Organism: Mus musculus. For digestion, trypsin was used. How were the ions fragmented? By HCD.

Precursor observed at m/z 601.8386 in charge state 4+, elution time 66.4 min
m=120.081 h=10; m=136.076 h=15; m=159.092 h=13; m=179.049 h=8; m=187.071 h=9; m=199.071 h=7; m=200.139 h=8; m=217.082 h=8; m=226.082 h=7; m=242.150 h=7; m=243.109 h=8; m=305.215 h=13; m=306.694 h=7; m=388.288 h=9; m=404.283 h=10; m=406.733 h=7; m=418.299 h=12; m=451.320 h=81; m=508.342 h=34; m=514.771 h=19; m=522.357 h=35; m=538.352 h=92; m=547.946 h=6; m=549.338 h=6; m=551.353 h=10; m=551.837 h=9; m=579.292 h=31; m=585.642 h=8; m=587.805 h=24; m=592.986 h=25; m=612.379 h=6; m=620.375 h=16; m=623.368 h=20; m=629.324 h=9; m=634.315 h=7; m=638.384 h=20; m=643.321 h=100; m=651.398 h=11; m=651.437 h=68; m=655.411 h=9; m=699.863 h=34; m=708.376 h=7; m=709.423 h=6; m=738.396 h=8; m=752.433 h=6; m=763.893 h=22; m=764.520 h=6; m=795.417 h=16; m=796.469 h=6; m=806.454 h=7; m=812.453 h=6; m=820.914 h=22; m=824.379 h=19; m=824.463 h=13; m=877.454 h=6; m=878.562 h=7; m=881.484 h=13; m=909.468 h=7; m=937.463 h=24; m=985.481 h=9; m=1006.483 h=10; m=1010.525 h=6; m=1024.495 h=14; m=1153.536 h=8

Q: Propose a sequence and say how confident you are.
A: (+304.21)-LGHAETDEQLQNIISK(+304.21)
Reliability: 0.99

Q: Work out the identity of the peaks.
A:
451.320	y1
538.352	y2
651.437	y3
764.520	y4
878.562	y5
418.299	b1
612.379	b3
306.694	b3^2+
812.453	b5
406.733	b5^2+
514.771	b7^2+
579.292	b8^2+
643.321	b9^2+
699.863	b10^2+
763.893	b11^2+
820.914	b12^2+
877.454	b13^2+
551.353	y7-H2O^2+
1010.525	b7-H2O
634.315	b9-H2O^2+
199.071	internal TD-H2O
217.082	internal TD
242.150	internal QL
243.109	internal QN
305.215	cleaved tag

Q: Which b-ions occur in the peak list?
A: b1, b3, b5, b7, b8, b9, b10, b11, b12 and b13.